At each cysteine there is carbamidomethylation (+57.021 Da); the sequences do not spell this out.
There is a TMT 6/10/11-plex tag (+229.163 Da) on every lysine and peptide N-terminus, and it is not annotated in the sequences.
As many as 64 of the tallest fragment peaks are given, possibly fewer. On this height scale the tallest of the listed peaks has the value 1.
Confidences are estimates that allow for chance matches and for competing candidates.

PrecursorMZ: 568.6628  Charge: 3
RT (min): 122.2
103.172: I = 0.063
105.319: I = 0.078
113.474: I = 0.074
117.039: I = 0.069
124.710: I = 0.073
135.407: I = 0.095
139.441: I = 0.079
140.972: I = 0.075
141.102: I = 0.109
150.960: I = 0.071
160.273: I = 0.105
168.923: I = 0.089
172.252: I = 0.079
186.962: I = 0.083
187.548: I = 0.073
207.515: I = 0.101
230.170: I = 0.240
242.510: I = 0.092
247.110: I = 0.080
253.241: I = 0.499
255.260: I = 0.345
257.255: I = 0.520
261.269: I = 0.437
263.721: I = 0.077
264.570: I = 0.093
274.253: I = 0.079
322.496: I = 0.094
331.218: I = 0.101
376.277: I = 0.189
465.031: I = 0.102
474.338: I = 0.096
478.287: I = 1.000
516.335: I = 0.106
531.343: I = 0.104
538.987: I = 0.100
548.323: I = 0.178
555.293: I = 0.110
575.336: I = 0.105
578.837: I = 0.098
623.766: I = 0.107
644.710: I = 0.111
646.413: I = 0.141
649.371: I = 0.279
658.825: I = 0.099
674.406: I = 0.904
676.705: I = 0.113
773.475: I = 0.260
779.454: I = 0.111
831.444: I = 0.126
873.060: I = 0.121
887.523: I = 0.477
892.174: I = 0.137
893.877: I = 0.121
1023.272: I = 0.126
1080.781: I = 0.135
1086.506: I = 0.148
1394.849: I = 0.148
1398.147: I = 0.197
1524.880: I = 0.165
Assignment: TFPVVNPATGDK
Match probability: 99%
Next best: none
Elemental formula: C72[13C]8H128N16[15N]2O22 | Explained intensity: 38% | Cleavages seen: 9 of 11 | From protein: Omega-crystallin (MGAL_10B023521, A0A8B6GKQ4) | Location: 31-42 | Species: Mytilus galloprovincialis | Precursor neutral mass: 1702.967 Da | Stretches of unproven order: P7-A8, G10-D11
Labelled peaks: {"376.277": "y1", "548.323": "y3", "649.371": "y4", "331.218": "b1", "478.287": "b2", "575.336": "b3", "674.406": "b4", "773.475": "b5", "887.523": "b6", "646.413": "a4", "230.170": "cleaved tag"}

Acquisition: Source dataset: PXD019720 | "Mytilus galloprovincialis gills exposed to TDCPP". In terms of species, the sample is from Mytilus galloprovincialis. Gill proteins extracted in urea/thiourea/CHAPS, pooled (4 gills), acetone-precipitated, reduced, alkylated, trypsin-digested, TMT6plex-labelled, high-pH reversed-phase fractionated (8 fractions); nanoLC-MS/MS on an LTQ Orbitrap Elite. Sample conditions: run type: fraction series; material: gills; mixed conditions: control, solvent control (acetone) and TDCPP 10 µg/L at 7 and 28 days; extract: high pH reversed-phase peptide fraction; fraction: fraction 6. Enzyme used for proteolysis: trypsin. The experiment used LTQ Orbitrap Elite as its mass spectrometer.